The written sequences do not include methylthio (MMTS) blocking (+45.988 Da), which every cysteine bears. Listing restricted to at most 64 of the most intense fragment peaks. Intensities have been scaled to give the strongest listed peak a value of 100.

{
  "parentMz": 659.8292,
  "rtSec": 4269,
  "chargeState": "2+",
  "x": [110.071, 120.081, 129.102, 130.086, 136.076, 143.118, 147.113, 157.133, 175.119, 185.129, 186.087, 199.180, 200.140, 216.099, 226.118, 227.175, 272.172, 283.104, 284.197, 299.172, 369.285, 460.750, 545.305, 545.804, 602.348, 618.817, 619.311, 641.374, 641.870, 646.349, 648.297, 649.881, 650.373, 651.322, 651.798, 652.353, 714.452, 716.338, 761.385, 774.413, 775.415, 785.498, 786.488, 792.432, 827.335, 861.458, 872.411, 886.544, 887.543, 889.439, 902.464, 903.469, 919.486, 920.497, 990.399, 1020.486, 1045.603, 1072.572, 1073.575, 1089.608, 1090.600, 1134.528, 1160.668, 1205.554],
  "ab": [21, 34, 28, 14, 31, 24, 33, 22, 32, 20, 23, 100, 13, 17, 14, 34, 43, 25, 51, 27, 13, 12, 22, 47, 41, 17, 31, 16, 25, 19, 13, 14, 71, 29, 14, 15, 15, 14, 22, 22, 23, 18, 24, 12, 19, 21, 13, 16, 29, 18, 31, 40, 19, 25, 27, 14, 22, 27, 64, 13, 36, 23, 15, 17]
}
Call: IANMQLEDAWK, 99%
PTMs: none
Elemental formula: C58H91N15O18S
Theoretical neutral mass: 1317.6387 Da
Precursor error: +3.9 ppm
Bond coverage: 7 of 10
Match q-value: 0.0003
Order not shown by the fragments: E7-W10
Ion assignments: y1-H2O (129.102), y1-NH3 (130.086), y1 (147.113), a2 (157.133), b2 (185.129), b3 (299.172), y5 (648.297), precursor-NH3++ (651.322), y6 (761.385), y7-NH3 (872.411), y7 (889.439), y8 (1020.486), y9 (1134.528), y10 (1205.554)

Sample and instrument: Organism: Rattus norvegicus. Experimental condition: strain: BXH6 recombinant inbred; material: liver; genotype: wild type. The enzyme used for digestion was trypsin. Instrument: Orbitrap Exploris 480, HCD.